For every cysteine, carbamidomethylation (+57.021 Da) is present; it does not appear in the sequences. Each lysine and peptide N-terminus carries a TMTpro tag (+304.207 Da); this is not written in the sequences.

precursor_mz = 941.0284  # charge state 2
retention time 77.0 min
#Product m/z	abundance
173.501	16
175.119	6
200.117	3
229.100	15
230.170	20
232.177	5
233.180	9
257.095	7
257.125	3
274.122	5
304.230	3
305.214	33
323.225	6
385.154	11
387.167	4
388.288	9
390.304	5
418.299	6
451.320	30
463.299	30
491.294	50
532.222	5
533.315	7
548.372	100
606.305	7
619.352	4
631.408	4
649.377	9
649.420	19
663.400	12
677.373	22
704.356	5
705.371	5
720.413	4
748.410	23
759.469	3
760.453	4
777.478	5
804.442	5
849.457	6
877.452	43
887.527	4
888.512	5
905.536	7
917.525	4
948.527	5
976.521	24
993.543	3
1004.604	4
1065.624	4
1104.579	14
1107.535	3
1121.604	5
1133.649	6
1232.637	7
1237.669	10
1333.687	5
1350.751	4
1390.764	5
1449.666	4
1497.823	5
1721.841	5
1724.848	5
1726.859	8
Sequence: WWAEVQQTPK - 99%
PTMs: only the fixed ones | Calculated mass: 1880.0442 Da | Precursor mass error: -1.0 ppm | Intensity explained: 67% | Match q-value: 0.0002 | Organism: Rattus norvegicus | Precursor neutral mass: 1880.042 Da | Order taken from the database: none
Interpreted peaks: 548.372 y2+, 491.294 b1+, 877.452 b4+, 305.214 intact tag, 463.299 a1+, 451.320 y1+, 976.521 b5+, 748.410 b3+, 677.373 b2+, 649.420 y3+, 1104.579 b6+, 649.377 a2+, 1232.637 b7+, 905.536 y5+, 849.457 a4+, 1133.649 y7+, 777.478 y4+, 948.527 a5+, 1333.687 b8+, 888.512 y5-NH3+, 1390.764 y9+, 387.167 int. WAE, 720.413 a3+, 631.408 y3-H2O+, 1004.604 y6+, 887.527 y5-H2O+, 760.453 y4-NH3+, 257.125 int. QQ, 759.469 y4-H2O+

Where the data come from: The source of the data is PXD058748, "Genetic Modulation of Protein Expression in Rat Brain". Sample species: Rattus norvegicus. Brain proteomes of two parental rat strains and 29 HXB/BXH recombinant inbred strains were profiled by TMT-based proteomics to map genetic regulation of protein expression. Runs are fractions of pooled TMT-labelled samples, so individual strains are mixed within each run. Conditions of this sample: material: whole brain. Protease for the digest: trypsin. Tandem mass spectra were obtained on Orbitrap Fusion by means of HCD fragmentation.